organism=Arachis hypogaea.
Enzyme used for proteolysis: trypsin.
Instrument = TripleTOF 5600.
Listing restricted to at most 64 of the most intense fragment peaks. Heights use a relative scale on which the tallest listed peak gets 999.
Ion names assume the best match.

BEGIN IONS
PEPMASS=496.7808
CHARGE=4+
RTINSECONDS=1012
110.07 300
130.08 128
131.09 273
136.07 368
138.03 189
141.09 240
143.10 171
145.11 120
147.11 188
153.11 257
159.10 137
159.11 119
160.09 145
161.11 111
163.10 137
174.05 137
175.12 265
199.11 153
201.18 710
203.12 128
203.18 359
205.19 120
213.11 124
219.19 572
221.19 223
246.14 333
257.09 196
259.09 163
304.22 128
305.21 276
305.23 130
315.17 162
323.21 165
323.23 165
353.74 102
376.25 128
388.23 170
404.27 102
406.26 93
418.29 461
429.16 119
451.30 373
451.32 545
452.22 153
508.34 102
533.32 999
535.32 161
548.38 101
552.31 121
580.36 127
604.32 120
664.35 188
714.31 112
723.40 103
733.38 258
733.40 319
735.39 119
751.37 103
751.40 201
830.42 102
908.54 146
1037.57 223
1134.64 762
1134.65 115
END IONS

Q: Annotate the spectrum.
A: [(175.12, "y1"), (353.74, "y3++"), (908.54, "y5"), (1037.57, "y6"), (1134.64, "y7"), (418.29, "b1"), (533.32, "b2"), (664.35, "b3"), (751.40, "b4"), (733.38, "b4-H2O"), (429.16, "int(PESD)"), (305.21, "intact tag")]

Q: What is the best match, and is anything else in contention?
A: [+304.2054]-LDMSVPESDVK[+304.2054]R
ID confidence: almost certain
Lower-ranked matches: none found

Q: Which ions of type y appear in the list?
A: y1, y3, y5, y6 and y7.